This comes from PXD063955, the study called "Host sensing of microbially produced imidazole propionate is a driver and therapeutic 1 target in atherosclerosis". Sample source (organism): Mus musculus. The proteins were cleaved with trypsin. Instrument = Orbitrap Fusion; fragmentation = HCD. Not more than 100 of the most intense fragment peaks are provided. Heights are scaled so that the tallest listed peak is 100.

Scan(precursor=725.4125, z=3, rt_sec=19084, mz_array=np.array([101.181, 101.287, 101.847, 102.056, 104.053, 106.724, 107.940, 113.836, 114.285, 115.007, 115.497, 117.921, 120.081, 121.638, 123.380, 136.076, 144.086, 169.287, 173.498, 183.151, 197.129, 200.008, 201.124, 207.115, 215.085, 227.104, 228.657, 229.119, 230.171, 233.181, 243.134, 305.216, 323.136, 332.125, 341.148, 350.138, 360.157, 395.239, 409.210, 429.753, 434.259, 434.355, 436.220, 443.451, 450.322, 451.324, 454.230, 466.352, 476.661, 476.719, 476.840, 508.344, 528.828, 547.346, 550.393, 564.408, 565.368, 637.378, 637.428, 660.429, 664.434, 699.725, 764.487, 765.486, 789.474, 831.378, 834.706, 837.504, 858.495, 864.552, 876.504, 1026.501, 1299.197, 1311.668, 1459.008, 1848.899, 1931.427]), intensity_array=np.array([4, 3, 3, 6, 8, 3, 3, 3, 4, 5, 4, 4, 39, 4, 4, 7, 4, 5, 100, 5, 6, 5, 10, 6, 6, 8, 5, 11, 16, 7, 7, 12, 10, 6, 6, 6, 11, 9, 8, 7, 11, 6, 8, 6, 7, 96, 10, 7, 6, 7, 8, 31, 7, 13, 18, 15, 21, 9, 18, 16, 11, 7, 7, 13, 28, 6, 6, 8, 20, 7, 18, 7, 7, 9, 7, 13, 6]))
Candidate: [+304.2071]-ELLESFDSALQSVK[+304.2071]
Est. probability: 99%
Precursor error: +1.3 ppm
Bond coverage: 9 of 13
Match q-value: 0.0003
From protein: E3 SUMO-protein ligase RanBP2 (Ranbp2, Q9ERU9)
Fragment matches: 451.32 (y1), 120.08 (Imm-F), 789.47 (b4), 858.50 (b5-H2O), 876.50 (b5), 550.39 (y2), 637.43 (y3), 660.43 (b3), 765.49 (y4), 547.35 (b2), 305.22 (cleaved tag), 434.26 (b1), 332.13 (int SFD-H2O), 350.14 (int SFD), 102.06 (Imm-E)